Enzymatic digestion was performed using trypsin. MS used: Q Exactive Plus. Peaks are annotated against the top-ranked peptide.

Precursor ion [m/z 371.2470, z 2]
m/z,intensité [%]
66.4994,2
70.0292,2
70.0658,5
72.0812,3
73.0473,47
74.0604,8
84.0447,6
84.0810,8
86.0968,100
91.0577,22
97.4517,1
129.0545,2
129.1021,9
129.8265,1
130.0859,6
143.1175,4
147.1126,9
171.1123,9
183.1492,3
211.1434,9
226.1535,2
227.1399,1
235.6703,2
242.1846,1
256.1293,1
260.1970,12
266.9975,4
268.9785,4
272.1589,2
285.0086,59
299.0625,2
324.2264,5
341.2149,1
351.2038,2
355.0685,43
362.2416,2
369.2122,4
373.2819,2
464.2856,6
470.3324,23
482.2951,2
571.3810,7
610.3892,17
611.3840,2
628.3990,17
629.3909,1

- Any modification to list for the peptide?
  No modification to report.

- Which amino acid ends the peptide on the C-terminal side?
  K = lysine.

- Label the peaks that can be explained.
  147.1126 (y1) | 260.1970 (y2) | 373.2819 (y3) | 470.3324 (y4) | 235.6703 (y4++) | 571.3810 (y5) | 628.3990 (y6) | 171.1123 (b2) | 272.1589 (b3) | 369.2122 (b4) | 482.2951 (b5) | 129.1021 (y1-H2O) | 130.0859 (y1-NH3) | 242.1846 (y2-H2O) | 610.3892 (y6-H2O) | 351.2038 (b4-H2O) | 464.2856 (b5-H2O) | 143.1175 (a2) | 341.2149 (a4) | 362.2416 (prec-H2O++) | 183.1492 (int PL-CO) | 211.1434 (int PL) | 256.1293 (int GTP) | 324.2264 (int PLL) | 70.0658 (immonium P) | 74.0604 (immonium T) | 84.0810 (immonium K-NH3) | 86.0968 (immonium L/I)

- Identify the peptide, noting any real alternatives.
  * LGTPLLK	99%

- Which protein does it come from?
  Elongation factor 2, putative (PBANKA_1314800, A0A509AQB1), residues 751 to 757.

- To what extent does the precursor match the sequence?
  A theoretical m/z of 371.2471 puts the error at -0.2 ppm.

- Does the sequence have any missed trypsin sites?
  The peptide contains none.

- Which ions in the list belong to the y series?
  y1, y2, y3, y4, y5 and y6.